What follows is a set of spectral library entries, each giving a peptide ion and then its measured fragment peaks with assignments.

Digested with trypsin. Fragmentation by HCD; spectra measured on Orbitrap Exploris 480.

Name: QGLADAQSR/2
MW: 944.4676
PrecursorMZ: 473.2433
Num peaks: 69
101.07 17 a1
102.06 9
105.37 2
107.29 2
120.08 2
123.01 2
129.07 9
129.10 12
131.24 2
140.08 4
141.07 4
143.12 3 int GL-CO
153.50 2
157.14 3
158.09 5 a2
159.08 3 int AD-CO
168.08 13 b2-H2O
169.06 4 b2-NH3
171.11 4 int GL
175.12 12 y1
186.09 11 b2
187.07 3 int AD
200.10 2 int AQ
209.09 3
217.14 2
244.17 2
254.15 10
258.11 2
261.96 2
262.15 9 y2
281.16 7 b3-H2O
282.15 17 b3-NH3
299.17 6 b3
300.16 2 int LAD
325.19 3
344.69 12
352.20 3 b4-H2O
353.18 4 b4-NH3
373.19 3 y3-NH3
375.24 4
380.70 2
390.21 11 y3
443.24 2
444.22 2 y4-NH3
445.23 4
455.24 3
461.25 44 y4
463.76 2
464.24 100 prec-H2O 2+
467.23 8 b5-H2O
468.21 6 b5-NH3
490.27 5
531.31 8
538.26 2 b6-H2O
558.27 2 y5-H2O
576.28 58 y5
591.31 10
601.30 3
632.32 3
647.17 3
647.21 1
647.31 60 y6
647.45 2
666.33 3
688.36 34
701.35 2
760.24 3
760.40 25 y7
817.42 20 y8
Estimated probability: 0.99

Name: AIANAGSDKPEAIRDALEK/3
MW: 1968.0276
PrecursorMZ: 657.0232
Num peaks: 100
102.06 3 imm E
110.07 4
129.10 38 y1-H2O
130.09 8 y1-NH3
141.07 3
143.12 3
147.11 17 y1
157.13 100 a2
158.09 3 int AN-CO
167.08 5
169.06 2
184.11 7
185.13 55 b2
186.09 13 int AN
211.15 3
212.10 21
226.12 3
244.13 3
256.17 11 b3
257.13 8 int ANA
258.15 4 y2-H2O
276.16 4 y2
328.17 3
370.21 5 b4
441.25 5 b5
458.27 4 y8 2+
460.28 6 y4
533.95 6
534.28 7
566.29 4
571.32 11 y10 2+
571.97 10 y16 3+
572.30 17 y16 3+ iso1
580.97 3
584.31 3
586.98 3
589.97 9
590.31 13
595.65 31 y17 3+
625.32 2
632.84 3
633.34 8 y18 3+
635.36 17 y11 2+
636.68 3
637.00 2
644.30 3
645.34 4
648.36 3
648.88 3
651.00 14
651.34 26 prec-NH3 3+
691.86 4
692.88 4 y12 2+
693.38 5 y12 2+ iso1
722.37 11
727.38 4 y13-H2O 2+
736.39 12 y13 2+
755.40 2 b15 2+
755.90 9 y14-H2O 2+
764.91 55 y14 2+
784.39 4
791.41 3 y15-H2O 2+
793.39 4
800.42 39 y15 2+
801.12 3
806.91 3
819.90 7
820.41 8
822.47 8
828.92 5
831.44 3
844.51 3 y7
848.44 7 y16-H2O 2+
848.94 12 y16-NH3 2+
857.45 42 y16 2+
858.97 3
862.46 2
862.94 4
870.94 9
871.97 3
875.46 3
879.96 23
883.97 6 y17-H2O 2+
884.46 24 y17-NH3 2+
892.97 99 y17 2+
894.46 10
898.47 6
898.95 7
911.98 3 b18 2+
912.48 4 b18 2+ iso1
915.54 2 y8
936.98 3
937.47 5
975.50 3
995.52 4
1014.54 2
1103.62 3
1123.59 3
1141.63 36 y10
1269.72 4 y11
Estimated probability: 0.99

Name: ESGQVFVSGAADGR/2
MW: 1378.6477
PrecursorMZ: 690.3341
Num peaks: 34
107.06 5
110.07 6
120.08 5 imm F
129.10 18
142.79 5
171.11 9
175.12 5 y1
186.09 16 int GQ
198.52 5
199.07 7 b2-H2O
232.14 15 y2
272.18 6
273.12 16 int SGQ
356.16 7
372.19 5 int SGQV
384.15 26 b4-H2O
402.17 19 b4
414.92 6
418.21 6 y4
455.22 11
456.22 7
472.25 12
473.25 14
483.22 15 b5-H2O
484.21 5 b5-NH3
501.24 11 b5
546.27 15 y6
633.30 63 y7
732.37 52 y8
792.38 7
793.39 7
825.90 7
879.44 100 y9
978.50 38 y10
Estimated probability: 0.99

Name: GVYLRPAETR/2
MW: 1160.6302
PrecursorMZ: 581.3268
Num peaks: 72
110.07 1
112.09 4 imm R-NH3
115.09 1
129.10 21 a2
136.08 25 imm Y
136.09 1
145.34 2
147.11 2
157.10 5 b2
158.09 3 y1-NH3
175.12 21 y1
232.14 2
249.16 5
253.17 1
259.14 4 y2-NH3
267.11 3
275.14 2
276.17 100 y2
304.13 2
317.22 4
320.16 15 b3
322.14 4
352.16 1
365.21 1 y6 2+
366.18 3
407.23 4
413.24 1 y7-NH3 2+
416.23 7
418.27 2
421.75 3 y7 2+
426.24 1
433.25 3 b4
435.23 2
452.26 2
453.21 2
476.24 1
494.77 11 y8-NH3 2+
503.28 4 y8 2+
535.30 2
545.29 3
550.31 2
550.80 1
551.30 2
553.31 6
555.29 1 y5-H2O
556.28 3 y5-NH3
558.83 2
559.31 9
561.35 1
563.30 12
572.32 10 prec-H2O 2+
572.82 11 prec-NH3 2+
573.30 46 y5
589.35 15 b5
712.38 17 y6-NH3
729.43 2
730.40 2
757.44 4 b7
782.46 2
807.44 1
825.46 17 y7-NH3
842.48 1 y7
858.49 17 a8
869.46 1 b8-NH3
886.48 88 b8
943.51 3
945.51 3
959.54 5 a9
969.51 2 b9-H2O
987.53 10 b9
988.53 22 y8-NH3
1005.55 7 y8
Estimated probability: 0.99